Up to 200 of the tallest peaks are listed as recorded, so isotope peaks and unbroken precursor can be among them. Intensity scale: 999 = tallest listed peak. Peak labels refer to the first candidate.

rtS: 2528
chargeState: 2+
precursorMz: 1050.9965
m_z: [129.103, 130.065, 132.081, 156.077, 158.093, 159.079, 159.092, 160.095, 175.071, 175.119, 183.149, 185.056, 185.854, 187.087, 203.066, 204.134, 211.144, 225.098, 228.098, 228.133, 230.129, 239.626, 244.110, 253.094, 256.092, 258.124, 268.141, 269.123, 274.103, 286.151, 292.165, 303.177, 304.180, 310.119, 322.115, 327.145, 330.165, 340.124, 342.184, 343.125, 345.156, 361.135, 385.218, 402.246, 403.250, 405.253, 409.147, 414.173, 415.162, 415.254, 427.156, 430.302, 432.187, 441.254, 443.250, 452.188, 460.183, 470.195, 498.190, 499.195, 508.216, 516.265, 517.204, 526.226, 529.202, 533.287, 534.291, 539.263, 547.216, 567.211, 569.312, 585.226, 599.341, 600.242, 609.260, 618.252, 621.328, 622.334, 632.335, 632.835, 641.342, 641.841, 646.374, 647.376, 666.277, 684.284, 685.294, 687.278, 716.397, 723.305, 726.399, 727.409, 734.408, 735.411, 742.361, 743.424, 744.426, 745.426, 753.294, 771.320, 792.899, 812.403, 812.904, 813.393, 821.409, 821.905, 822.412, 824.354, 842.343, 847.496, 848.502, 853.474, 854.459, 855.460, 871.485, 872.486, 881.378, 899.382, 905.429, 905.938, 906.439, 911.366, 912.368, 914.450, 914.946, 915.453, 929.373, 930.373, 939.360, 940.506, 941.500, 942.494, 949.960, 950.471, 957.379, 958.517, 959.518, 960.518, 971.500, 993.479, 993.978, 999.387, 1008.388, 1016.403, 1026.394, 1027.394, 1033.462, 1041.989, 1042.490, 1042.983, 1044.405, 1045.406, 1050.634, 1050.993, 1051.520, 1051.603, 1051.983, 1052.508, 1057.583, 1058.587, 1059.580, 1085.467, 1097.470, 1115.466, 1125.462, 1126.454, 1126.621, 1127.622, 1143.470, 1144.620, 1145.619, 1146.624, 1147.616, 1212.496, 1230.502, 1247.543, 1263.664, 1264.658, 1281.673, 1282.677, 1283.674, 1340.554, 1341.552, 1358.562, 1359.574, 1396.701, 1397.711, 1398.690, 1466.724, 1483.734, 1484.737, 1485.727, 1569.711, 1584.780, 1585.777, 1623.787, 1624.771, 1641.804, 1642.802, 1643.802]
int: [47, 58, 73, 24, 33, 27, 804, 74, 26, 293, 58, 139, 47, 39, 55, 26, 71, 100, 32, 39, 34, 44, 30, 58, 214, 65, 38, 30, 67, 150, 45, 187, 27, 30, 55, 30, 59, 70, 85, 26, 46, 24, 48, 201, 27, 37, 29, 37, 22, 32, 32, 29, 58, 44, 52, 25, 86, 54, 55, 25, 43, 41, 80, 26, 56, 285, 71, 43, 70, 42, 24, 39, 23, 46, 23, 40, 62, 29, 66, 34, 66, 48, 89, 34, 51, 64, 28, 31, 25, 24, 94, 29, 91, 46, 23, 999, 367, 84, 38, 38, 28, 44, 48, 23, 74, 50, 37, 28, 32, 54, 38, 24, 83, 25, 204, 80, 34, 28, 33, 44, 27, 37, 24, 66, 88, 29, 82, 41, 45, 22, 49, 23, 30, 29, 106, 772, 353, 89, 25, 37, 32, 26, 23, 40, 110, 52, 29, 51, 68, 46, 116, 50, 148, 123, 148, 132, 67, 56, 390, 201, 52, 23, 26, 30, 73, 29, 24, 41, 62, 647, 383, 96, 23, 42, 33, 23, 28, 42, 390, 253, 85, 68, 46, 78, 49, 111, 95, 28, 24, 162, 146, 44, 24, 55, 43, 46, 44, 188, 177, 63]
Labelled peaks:
175.119: y1 +R
303.177: y2 +Q
402.246: y3 +V
533.287: y4 +M
646.374: y5 +I
743.424: y6 +P
871.485: y7 +Q
958.517: y8 +S
1057.583: y9 +V
1144.620: y10 +S
1281.673: y11 +H
641.342: y11^2+
1396.701: y12 +D
1483.734: y13 +S
1584.780: y14 +T
792.899: y14^2+
1641.804: y15 +G
821.409: y15^2+
914.450: y16^2+ +W
949.960: y17^2+ +A
993.479: y18^2+ +S
203.066: b2 +DS
274.103: b3 +A
460.183: b4 +W
517.204: b5 +G
618.252: b6 +T
957.379: b9 +SDH
1044.405: b10 +S
1143.470: b11 +V
1230.502: b12 +S
1358.562: b13 +Q
158.093: y1-NH3
286.151: y2-NH3
385.218: y3-NH3
516.265: y4-NH3
726.399: y6-NH3
854.459: y7-NH3
940.506: y8-H2O
1263.664: y11-H2O
1264.658: y11-NH3
632.335: y11-H2O^2+
1623.787: y15-H2O
1624.771: y15-NH3
812.403: y15-H2O^2+
905.938: y16-NH3^2+
185.056: b2-H2O
256.092: b3-H2O
600.242: b6-H2O
687.278: b7-H2O
939.360: b9-H2O
1026.394: b10-H2O
1125.462: b11-H2O
1212.496: b12-H2O
1340.554: b13-H2O
175.071: a2
432.187: a4
929.373: a9
1016.403: a10
1041.989: p-H2O^2+
1050.993: p^2+
183.149: internal PI-CO
211.144: internal PI
225.098: internal HS
228.133: internal VQ
230.129: internal AW-CO
244.110: internal WG
253.094: internal DH
258.124: internal AW
322.115: internal SDH-H2O
327.145: internal SAW-H2O
340.124: internal SDH
342.184: internal PIM
345.156: internal SAW
361.135: internal GTSD
427.156: internal SDHS
441.254: internal PIMV
569.312: internal PIMVQ
159.092: imm(W)
160.095: imm(W) M+1
304.180: y2 M+1
403.250: y3 M+1
534.291: y4 M+1
632.835: y11-H2O^2+ M+1
641.841: y11^2+ M+1
647.376: y5 M+1
727.409: y6-NH3 M+1
744.426: y6 M+1
745.426: y6 M+2
812.904: y15-H2O^2+ M+1
821.905: y15^2+ M+1
822.412: y15^2+ M+2
855.460: y7-NH3 M+1
872.486: y7 M+1
906.439: y16-NH3^2+ M+1
914.946: y16^2+ M+1
915.453: y16^2+ M+2
930.373: a9 M+1
959.518: y8 M+1
960.518: y8 M+2
993.978: y18^2+ M+1
1027.394: b10-H2O M+1
1042.490: p-H2O^2+ M+1
1042.983: p-H2O^2+ M+2
1045.406: b10 M+1
1058.587: y9 M+1
1145.619: y10 M+1
1146.624: y10 M+2
1282.677: y11 M+1
1283.674: y11 M+2
1341.552: b13-H2O M+1
1359.574: b13 M+1
1397.711: y12 M+1
1484.737: y13 M+1
1585.777: y14 M+1
1642.802: y15 M+1
1643.802: y15 M+2
Sequence: DSAWGTSDHSVSQPIMVQR, confident, 99%
PTMs: none | Monoisotopic mass: 2099.9695 Da | Intensity explained: 79% | Bond coverage: 18 of 18 | Observed mass: 2099.978 Da

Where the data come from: The sample was taken from Homo sapiens. Sample conditions: strain: HEK293T; material: cells; genotype: overexpression of SFB-tagged ASF1A; treatment: bait: SFB-ASF1A; extract: tandem affinity purification. For digestion, trypsin was used. Tandem mass spectra were obtained on Q Exactive HF by means of HCD fragmentation.